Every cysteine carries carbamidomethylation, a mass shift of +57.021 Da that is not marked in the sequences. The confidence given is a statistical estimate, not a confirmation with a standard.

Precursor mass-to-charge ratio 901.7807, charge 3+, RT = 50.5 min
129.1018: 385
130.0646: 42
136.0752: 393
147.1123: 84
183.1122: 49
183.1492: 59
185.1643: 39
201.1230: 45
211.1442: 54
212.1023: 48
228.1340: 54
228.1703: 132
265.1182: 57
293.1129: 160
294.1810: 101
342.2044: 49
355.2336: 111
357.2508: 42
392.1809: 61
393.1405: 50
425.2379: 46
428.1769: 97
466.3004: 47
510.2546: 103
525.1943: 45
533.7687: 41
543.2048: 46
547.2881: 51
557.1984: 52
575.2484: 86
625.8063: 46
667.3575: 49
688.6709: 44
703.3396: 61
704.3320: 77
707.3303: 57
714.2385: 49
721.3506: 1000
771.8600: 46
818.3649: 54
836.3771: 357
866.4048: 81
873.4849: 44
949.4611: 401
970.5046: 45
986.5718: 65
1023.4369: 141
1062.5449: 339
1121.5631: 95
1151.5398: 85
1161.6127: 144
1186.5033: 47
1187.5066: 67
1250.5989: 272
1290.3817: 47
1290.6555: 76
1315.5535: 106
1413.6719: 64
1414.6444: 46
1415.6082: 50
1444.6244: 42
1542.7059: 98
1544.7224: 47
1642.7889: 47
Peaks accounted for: 147.1123: y1; 294.1810: y2; 510.2546: y4; 721.3506: y6; 836.3771: y7; 949.4611: y8; 1062.5449: y9; 1161.6127: y10; 1290.6555: y11; 228.1703: b2; 1121.5631: b10; 1250.5989: b11; 625.8063: b11++; 1413.6719: b12; 707.3303: b12++; 1542.7059: b13; 771.8600: b13++; 129.1018: y1-H2O; 703.3396: y6-H2O; 818.3649: y7-H2O; 211.1442: b2-NH3; 212.1023: PN internal; 265.1182: EY-CO internal; 293.1129: EY internal; 342.2044: EVL internal; 392.1809: YEV internal; 425.2379: PLVD internal; 428.1769: PNSE internal; 575.2484: PNSEF internal; 136.0752: Y immonium
Peptide: VKPLVDEN[-17.0265]GWEYEVLLDPNSEFK, 0.65 or other, 0.35
Observed mass: 2702.320 Da

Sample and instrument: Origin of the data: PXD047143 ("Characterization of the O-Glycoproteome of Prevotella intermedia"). The sample was obtained from Prevotella intermedia ATCC 25611 = DSM 20706. Recorded for this sample: strain: ATCC 25611. Protease used: trypsin. The measurements were made on Orbitrap Fusion Lumos.